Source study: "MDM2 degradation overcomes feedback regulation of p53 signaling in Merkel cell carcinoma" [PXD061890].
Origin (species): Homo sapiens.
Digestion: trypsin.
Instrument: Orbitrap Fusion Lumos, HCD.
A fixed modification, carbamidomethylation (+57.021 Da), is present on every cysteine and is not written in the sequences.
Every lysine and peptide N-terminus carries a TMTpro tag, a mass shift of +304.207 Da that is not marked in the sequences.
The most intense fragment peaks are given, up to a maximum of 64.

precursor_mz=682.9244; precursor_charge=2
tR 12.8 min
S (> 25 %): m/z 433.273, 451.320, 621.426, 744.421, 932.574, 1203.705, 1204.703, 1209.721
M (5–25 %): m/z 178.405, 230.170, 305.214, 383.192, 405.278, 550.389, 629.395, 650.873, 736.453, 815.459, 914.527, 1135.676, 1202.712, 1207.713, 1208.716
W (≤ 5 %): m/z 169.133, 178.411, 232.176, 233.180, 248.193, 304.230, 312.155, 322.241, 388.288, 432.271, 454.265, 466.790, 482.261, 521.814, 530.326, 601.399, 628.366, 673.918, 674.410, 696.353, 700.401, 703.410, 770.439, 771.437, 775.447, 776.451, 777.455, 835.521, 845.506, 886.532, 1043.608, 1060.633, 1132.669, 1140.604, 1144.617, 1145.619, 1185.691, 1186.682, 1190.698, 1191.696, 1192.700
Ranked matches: {"QPVDAVK": "99%"}
Modified residues: only the fixed ones | Chemical formula: C49[13C]14H107N11[15N]4O17 | Calculated monoisotopic mass: 1363.8320 Da | Backbone bonds with an ion: 6 of 6 | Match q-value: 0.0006 | Stretches of unproven order: none
Labelled peaks: 305.21 [intact tag], 312.16 [int(PVD)], 383.19 [int(PVDA)], 405.28 [a1], 433.27 [b1], 451.32 [y1], 466.79 [y6 2+], 482.26 [int(PVDAV)], 530.33 [b2], 550.39 [y2], 601.40 [a3], 621.43 [y3], 629.40 [b3], 673.92 [p-H2O 2+], 674.41 [p-NH3 2+], 736.45 [y4], 744.42 [b4], 815.46 [b5], 835.52 [y5], 886.53 [a6], 914.53 [b6], 932.57 [y6]